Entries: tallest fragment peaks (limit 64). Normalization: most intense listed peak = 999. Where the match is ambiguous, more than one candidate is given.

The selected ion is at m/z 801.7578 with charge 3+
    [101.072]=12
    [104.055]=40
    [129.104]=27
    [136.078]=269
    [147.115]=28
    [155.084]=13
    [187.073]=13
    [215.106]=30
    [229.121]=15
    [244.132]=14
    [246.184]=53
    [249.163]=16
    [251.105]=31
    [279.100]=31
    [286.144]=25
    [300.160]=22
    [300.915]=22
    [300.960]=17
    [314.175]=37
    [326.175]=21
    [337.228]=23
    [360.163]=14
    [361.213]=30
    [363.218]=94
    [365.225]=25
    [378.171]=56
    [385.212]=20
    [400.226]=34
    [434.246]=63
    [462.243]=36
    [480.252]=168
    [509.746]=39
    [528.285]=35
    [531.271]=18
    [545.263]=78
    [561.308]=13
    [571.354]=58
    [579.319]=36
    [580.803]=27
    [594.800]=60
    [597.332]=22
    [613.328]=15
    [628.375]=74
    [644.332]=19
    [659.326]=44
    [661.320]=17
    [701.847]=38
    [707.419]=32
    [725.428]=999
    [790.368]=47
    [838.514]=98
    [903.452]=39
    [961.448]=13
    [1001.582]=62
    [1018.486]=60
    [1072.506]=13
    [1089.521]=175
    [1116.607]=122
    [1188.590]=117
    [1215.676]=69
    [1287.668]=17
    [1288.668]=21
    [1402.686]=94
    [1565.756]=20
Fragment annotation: 101.072 is imm. Q | 104.055 is imm. M | 129.104 is y1-H2O+ | 136.078 is imm. Y | 147.115 is y1+ | 155.084 is internal-PG | 187.073 is internal-DA | 215.106 is internal-VD | 229.121 is internal-LD | 244.132 is b2+ | 246.184 is y2+ | 251.105 is internal-DY-CO | 279.100 is internal-DY | 286.144 is internal-DAV | 300.160 is internal-LDA | 314.175 is internal-VVD | 326.175 is internal-PLD | 360.163 is internal-MLD | 361.213 is y3+ | 363.218 is y7++ | 365.225 is internal-LPGP | 378.171 is internal-VDY | 385.212 is internal-DAVV | 400.226 is b4+ | 480.252 is internal-PGPLD | 509.746 is b9++ | 528.285 is b5+ | 545.263 is b10++ | 571.354 is y5+ | 579.319 is internal-PGPLDV | 594.800 is b11++ | 628.375 is y6+ | 644.332 is b12++ | 659.326 is b6+ | 701.847 is b13++ | 707.419 is y7-H2O+ | 725.428 is y7+ | 790.368 is b7+ | 838.514 is y8+ | 903.452 is b8+ | 1001.582 is y9+ | 1018.486 is b9+ | 1089.521 is b10+ | 1116.607 is y10+ | 1188.590 is b11+ | 1215.676 is y11+ | 1287.668 is b12+ | 1288.668 is b12+ 13C | 1402.686 is b13+ | 1565.756 is b14+
Proposed sequence: DKGVQMMLDAVVDYLPGPLDVK
Estimated confidence: 99%
Alternative assignments: none found
Intensity explained: 92%
Backbone bonds with an ion: 18 of 21
Order not shown by the fragments: D1-K2, G3-V4, P18-L19

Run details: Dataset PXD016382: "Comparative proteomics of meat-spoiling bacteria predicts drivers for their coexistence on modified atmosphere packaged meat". The sample: material: bacterial cells; medium: meat simulation medium; time: exponential growth phase. Enzyme used for proteolysis: trypsin. Which instrument and fragmentation? Q Exactive HF-X and HCD.